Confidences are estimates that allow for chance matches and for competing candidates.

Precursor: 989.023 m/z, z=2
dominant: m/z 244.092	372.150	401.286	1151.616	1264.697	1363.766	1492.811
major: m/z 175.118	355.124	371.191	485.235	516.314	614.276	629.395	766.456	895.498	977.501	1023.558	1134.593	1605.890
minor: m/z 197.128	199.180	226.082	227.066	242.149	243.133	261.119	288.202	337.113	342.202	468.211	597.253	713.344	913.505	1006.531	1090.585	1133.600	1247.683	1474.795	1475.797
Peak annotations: 175.118 = y1; 226.082 = b2-H2O; 227.066 = b2-NH3; 242.149 = int. QL; 243.133 = int. LE; 244.092 = b2; 288.202 = y2; 342.202 = int. LEV; 355.124 = b3-NH3; 371.191 = int. QLE; 372.150 = b3; 401.286 = y3; 468.211 = b4-NH3; 485.235 = b4; 516.314 = y4; 597.253 = b5-NH3; 614.276 = b5; 629.395 = y5; 713.344 = b6; 766.456 = y6; 895.498 = y7; 1006.531 = y8-NH3; 1023.558 = y8; 1133.600 = y9-H2O; 1134.593 = y9-NH3; 1151.616 = y9; 1264.697 = y10; 1363.766 = y11; 1474.795 = y12-H2O; 1475.797 = y12-H2O 13C; 1492.811 = y12; 1605.890 = y13
Putative peptide: DQQLEVLQQEHLDLLR
Confidence in the match: secure
PTMs: none
Formula: C85H141N25O29
Calculated monoisotopic mass: 1976.0327 Da
Share of listed intensity explained: 91%
Protein's organism: Canis lupus

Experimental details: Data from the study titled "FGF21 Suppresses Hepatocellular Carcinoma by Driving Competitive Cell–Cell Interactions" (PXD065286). The sample derives from Canis lupus familiaris. Recorded for this sample: strain: MDCK; material: cells; genotype: FLAG-tagged ASK1 stable expression with tetracycline-inducible Scrib shRNA; extract: biotin switch, anti-FLAG immunoprecipitation of ASK1, trypsin digest. The protease used was trypsin. The instrument in this experiment was Q Exactive.